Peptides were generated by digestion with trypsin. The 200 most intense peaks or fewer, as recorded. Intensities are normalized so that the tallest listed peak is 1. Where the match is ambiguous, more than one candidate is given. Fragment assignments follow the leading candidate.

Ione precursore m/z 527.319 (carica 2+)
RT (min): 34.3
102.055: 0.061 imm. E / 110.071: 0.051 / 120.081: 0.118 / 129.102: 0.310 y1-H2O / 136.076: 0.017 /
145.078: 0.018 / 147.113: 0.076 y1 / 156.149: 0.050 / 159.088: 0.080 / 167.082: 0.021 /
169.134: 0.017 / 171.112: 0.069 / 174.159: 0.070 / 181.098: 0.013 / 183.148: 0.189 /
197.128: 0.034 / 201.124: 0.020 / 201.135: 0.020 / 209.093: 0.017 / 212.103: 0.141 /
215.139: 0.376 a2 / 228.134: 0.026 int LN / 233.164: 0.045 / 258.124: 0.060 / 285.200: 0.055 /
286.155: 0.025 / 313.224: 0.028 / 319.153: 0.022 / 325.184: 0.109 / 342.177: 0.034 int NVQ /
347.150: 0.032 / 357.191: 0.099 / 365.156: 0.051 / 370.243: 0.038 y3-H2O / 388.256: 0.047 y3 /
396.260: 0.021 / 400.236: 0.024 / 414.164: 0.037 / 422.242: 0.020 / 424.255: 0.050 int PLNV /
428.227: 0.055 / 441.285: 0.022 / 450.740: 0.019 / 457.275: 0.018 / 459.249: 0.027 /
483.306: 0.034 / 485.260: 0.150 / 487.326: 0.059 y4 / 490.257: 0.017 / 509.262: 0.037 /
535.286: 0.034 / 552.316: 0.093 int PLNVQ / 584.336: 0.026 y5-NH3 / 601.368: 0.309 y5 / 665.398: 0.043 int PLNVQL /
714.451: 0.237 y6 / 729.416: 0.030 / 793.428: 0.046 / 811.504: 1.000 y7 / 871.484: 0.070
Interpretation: LEPLNVQLK - high
Chemical formula: C48H84N12O14
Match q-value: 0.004